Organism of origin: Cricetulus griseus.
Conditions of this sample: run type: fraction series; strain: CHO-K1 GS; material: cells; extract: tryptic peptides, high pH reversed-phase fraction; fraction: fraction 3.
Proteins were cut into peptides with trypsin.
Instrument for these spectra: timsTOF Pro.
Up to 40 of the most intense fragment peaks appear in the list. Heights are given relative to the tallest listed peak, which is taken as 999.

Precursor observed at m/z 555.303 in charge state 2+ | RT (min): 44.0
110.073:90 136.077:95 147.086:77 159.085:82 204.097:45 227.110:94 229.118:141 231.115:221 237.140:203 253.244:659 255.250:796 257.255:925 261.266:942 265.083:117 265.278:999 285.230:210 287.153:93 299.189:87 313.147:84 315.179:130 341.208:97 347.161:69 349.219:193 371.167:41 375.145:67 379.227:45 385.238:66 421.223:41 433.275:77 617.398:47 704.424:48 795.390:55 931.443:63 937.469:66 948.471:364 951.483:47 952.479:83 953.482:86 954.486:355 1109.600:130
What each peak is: 433.275 = b(2); 617.398 = b(4); 704.424 = b(5); 1109.600 = precursor
Proposed sequence: [TMTpro]-AGLASC[Carbamidomethyl]AR
P(correct): 0.90
Runners-up: nothing close
Modifications: a TMTpro tag on the N-terminus and carbamidomethylation on C6; Formula: C39[13C]7H81N13[15N]2O14S; Theoretical neutral mass: 1108.5984 Da; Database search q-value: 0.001; Measured neutral mass: 1108.591 Da; Residues whose order the peaks leave open: A1-G2, L3-A4, C6-R8